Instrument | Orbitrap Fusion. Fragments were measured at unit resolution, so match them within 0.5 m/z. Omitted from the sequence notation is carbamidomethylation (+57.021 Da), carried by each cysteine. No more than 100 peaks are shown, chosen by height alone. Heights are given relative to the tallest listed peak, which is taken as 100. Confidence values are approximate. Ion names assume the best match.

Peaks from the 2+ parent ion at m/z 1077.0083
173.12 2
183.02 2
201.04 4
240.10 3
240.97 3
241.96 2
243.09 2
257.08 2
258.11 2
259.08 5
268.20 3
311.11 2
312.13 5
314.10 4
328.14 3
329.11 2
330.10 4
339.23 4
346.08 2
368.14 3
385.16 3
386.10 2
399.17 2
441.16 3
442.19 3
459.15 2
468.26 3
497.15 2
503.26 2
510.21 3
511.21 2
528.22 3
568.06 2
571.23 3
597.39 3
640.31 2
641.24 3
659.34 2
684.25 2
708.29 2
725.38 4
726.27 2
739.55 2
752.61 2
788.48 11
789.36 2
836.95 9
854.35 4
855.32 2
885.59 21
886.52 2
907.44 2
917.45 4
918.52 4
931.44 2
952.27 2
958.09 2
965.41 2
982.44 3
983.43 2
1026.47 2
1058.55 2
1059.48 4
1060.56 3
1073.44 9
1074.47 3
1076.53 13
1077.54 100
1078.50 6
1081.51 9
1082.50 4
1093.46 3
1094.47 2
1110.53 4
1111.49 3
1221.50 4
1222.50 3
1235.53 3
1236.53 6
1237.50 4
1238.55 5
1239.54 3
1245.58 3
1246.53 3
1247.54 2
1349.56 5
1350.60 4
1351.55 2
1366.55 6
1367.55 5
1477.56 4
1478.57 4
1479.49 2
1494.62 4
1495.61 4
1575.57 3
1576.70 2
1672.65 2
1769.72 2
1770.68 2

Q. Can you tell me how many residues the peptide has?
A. 18 residues.

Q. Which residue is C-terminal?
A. K, lysine.

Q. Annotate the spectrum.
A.
268.20 → y2 +LK(+8.01)
339.23 → y3 +A
468.26 → y4 +E
597.39 → y5 +E
725.38 → y6 +Q
854.35 → y7 +E
982.44 → y8 +Q
1110.53 → y9 +Q
1238.55 → y10 +Q
1366.55 → y11 +Q
1494.62 → y12 +Q
201.04 → b2 +EA
330.10 → b3 +E
459.15 → b4 +E
659.34 → b6 +SL
708.29 → y6-NH3
965.41 → y8-NH3
1093.46 → y9-NH3
1221.50 → y10-NH3
1349.56 → y11-NH3
183.02 → b2-H2O
312.13 → b3-H2O
441.16 → b4-H2O
528.22 → b5-H2O
641.24 → b6-H2O
1026.47 → b9-NH3
173.12 → a2
726.27 → y6+i
855.32 → y7+i
983.43 → y8+i
1094.47 → y9-NH3+i
1111.49 → y9+i
1222.50 → y10-NH3+i
1239.54 → y10+i
1350.60 → y11-NH3+i
1367.55 → y11+i
1495.61 → y12+i

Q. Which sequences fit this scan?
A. EAEESLQQQQQEQEEALK(+8.01) (0.99)

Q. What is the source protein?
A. GRIP1-associated protein 1 (GRIPAP1, Q4V328), residues 531 to 548.

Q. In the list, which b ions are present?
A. b2, b3, b4 and b6.